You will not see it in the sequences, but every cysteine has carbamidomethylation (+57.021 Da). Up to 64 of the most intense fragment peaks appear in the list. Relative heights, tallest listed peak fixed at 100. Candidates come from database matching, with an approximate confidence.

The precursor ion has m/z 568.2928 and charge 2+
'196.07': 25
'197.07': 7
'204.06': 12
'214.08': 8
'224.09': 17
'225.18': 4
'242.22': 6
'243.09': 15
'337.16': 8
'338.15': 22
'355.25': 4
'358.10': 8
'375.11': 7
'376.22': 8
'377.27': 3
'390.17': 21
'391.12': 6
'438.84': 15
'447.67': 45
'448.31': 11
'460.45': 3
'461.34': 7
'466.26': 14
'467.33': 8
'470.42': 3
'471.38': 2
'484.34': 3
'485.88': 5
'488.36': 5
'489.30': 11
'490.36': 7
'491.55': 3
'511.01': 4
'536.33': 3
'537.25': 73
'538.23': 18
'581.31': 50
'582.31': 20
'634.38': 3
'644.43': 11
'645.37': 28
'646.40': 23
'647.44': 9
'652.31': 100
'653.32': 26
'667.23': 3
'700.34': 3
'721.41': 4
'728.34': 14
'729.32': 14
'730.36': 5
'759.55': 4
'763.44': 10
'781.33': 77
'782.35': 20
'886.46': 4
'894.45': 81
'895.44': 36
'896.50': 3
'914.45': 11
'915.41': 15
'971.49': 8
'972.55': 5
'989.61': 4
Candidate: QILEDFWGK
Reliability: firm
Competing matches: none close
Monoisotopic mass: 1134.5710 Da
Error: +0.1 ppm
Organism: Mesomycoplasma hyopneumoniae
Precursor neutral mass: 1134.571 Da
Fragment assignments:
652.31 → y5
894.45 → y7
781.33 → y6
537.25 → y4
581.31 → b5-H2O
447.67 → y7²⁺
895.44 → y7 M+1
653.32 → y5 M+1
338.15 → b3-NH3
390.17 → y3
782.35 → y6 M+1
582.31 → b5-H2O M+1
538.23 → y4 M+1
224.09 → b2-H2O
438.84 → y7-H2O²⁺
915.41 → b7-NH3
729.32 → b6-NH3
466.26 → b4-H2O
728.34 → b6-H2O
204.06 → y2
914.45 → b7-H2O
971.49 → b8-H2O
214.08 → a2
337.16 → b3-H2O
242.22 → b2
730.36 → b6-NH3 M+1
355.25 → b3
484.34 → b4

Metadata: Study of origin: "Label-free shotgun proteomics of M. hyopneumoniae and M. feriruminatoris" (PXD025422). Organisms in this study: Mesomycoplasma hyopneumoniae 232 and Mycoplasma feriruminatoris. The sample: strain: 232; material: cells; medium: Hayflick medium without glucose with 0.5% sodium pyruvate; time: 48 h growth. Enzymatic digestion was performed using trypsin. The peptide ions were fragmented by CID; the mass spectrometer was LTQ Orbitrap Velos. Low-resolution MS/MS; allow 0.5 m/z on fragment masses.